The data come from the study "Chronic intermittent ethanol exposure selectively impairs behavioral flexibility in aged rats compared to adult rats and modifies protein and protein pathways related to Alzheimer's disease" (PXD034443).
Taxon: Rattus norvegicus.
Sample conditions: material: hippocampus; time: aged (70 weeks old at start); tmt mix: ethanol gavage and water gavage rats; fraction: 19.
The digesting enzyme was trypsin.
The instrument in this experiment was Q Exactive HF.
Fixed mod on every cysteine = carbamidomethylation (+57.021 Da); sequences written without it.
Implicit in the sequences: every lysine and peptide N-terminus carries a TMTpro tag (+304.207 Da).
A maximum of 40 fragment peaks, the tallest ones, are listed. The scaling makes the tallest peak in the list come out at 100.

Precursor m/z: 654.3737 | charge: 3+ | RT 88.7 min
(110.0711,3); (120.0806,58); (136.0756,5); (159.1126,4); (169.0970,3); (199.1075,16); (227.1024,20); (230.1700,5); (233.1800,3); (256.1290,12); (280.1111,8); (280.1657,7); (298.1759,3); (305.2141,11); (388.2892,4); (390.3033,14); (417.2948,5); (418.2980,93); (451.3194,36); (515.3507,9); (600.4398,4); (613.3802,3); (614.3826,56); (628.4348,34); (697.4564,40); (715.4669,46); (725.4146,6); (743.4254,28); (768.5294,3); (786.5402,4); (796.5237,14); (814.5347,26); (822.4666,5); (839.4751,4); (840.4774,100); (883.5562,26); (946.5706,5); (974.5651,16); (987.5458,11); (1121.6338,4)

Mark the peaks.
y1+ 451.3194; y2+ 614.3826; y3+ 743.4254; y4+ 840.4774; y5+ 987.5458; b1+ 418.2980; b2+ 515.3507; b3+ 628.4348; b4+ 715.4669; b5+ 814.5347; b6+ 974.5651; b7+ 1121.6338; y3-H2O+ 725.4146; y4-H2O+ 822.4666; b4-H2O+ 697.4564; b5-H2O+ 796.5237; a1+ 390.3033; a3+ 600.4398; a5+ 786.5402; a6+ 946.5706; PE-CO internal 199.1075; PE internal 227.1024; PLS-H2O internal 280.1657; PLS internal 298.1759; immonium F 120.0806; immonium Y 136.0756; intact tag 305.2141

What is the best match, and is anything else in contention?
  IPLSVCFPEYK (firm, 99%)

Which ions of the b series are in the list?
b1, b2, b3, b4, b5, b6 and b7.